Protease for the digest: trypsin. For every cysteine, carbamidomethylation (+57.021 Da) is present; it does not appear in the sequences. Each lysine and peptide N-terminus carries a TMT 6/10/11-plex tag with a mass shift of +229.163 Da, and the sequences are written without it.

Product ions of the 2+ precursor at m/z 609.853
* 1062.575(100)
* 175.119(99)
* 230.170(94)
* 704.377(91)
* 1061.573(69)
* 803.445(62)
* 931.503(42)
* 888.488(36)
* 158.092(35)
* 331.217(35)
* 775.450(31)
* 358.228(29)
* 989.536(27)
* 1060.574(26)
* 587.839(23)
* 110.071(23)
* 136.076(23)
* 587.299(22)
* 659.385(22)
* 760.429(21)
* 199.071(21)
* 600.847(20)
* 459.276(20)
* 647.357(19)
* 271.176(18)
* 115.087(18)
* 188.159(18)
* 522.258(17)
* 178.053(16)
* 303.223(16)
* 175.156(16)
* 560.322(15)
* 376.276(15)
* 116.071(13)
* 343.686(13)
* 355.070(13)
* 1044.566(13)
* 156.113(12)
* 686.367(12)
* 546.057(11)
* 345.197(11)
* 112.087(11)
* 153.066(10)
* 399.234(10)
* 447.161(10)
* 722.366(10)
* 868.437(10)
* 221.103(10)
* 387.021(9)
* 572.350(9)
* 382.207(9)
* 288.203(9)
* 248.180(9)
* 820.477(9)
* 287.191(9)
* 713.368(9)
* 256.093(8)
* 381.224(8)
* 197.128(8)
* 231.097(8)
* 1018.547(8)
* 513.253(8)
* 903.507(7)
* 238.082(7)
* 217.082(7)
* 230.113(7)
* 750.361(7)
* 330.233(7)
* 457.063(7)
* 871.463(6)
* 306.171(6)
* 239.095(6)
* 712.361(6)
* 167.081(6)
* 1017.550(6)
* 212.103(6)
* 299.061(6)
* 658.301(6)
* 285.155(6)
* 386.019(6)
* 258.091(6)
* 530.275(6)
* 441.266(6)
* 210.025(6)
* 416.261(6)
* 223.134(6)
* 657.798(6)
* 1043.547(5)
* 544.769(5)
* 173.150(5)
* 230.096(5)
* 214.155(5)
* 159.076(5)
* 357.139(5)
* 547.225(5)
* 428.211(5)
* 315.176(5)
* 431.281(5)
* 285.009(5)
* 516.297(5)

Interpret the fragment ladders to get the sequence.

The neutral mass of the precursor (m/z 609.853, 2+) is 1217.691 Da.

y ions: C-terminus first, starting mass water plus a proton (19.018):
y1 175.119: +156.101 = R
y2 288.203: +113.084 = L/I
y3 416.261: +128.058 = Q
y? 572.350: +156.089 = possibly R, or G + V
y? 659.385: +87.035 = S
y? 760.429: +101.044 = T
y? 888.488: +128.059 = Q
From: last y ion; to: whole peptide (MH+); difference: 330.21 = T with the terminal +229.16

Starting from a proton (1.007), the b series reads from the N-terminus:
b1 331.217: +330.210 = T with the terminal +229.16
b2 459.276: +128.059 = Q
b3 560.322: +101.046 = T
b4 647.357: +87.035 = S
b5 704.377: +57.020 = G
b6 803.445: +99.068 = V
b7 931.503: +128.058 = Q
Delta (MH+ - H2O - last b): 269.19 = possibly L/I + R

We match the spectrum to TQTSGVQIR, calculated mass 1217.693 Da. Caveat: nothing in these steps tells L from I.

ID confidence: firm
Fragment ions: [(175.12, "y1"), (288.20, "y2"), (416.26, "y3"), (572.35, "y5"), (659.39, "y6"), (760.43, "y7"), (888.49, "y8"), (331.22, "b1"), (459.28, "b2"), (560.32, "b3"), (647.36, "b4"), (704.38, "b5"), (803.45, "b6"), (931.50, "b7"), (158.09, "y1-NH3"), (271.18, "y2-NH3"), (399.23, "y3-NH3"), (871.46, "y8-NH3"), (441.27, "b2-H2O"), (686.37, "b5-H2O"), (303.22, "a1"), (431.28, "a2"), (775.45, "a6"), (903.51, "a7"), (600.85, "p-H2O++"), (285.16, "internal GVQ"), (112.09, "immonium R-NH3"), (230.17, "tag ion")]